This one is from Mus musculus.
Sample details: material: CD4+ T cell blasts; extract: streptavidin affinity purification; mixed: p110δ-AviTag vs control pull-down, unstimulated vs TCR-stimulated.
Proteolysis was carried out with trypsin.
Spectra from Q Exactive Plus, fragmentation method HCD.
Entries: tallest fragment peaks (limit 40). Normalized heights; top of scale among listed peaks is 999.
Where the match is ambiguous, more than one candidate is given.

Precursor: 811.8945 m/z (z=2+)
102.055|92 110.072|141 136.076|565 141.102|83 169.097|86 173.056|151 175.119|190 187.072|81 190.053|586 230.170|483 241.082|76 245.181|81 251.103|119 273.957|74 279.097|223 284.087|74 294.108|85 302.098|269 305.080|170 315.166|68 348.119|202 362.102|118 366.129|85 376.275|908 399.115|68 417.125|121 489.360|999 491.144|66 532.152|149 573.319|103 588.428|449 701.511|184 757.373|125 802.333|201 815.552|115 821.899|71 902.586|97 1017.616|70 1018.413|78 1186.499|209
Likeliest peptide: (+42.01)-M(+15.99)DGEDDSNLVIK(+229.16)
Certainty: very likely
Next best: n/a
PTMs: acetylation on the N-terminus, oxidation on M1 and a TMT 6/10/11-plex tag on K12
Precursor error: +2.2 ppm
Backbone bonds with an ion: 11 of 11
Species: Mus musculus
Marked peaks:
E immonium: 102.055
DG internal: 173.056
GE internal: 187.072
b1: 190.053
whole tag: 230.170
b2-CH4SO: 241.082
DGE-H2O internal: 284.087
DGE internal: 302.098
b2: 305.080
SNL internal: 315.166
b3: 362.102
y1: 376.275
DGED internal: 417.125
y2: 489.360
b4: 491.144
y3: 588.428
y4: 701.511
y5: 815.552
y6: 902.586
y7: 1017.616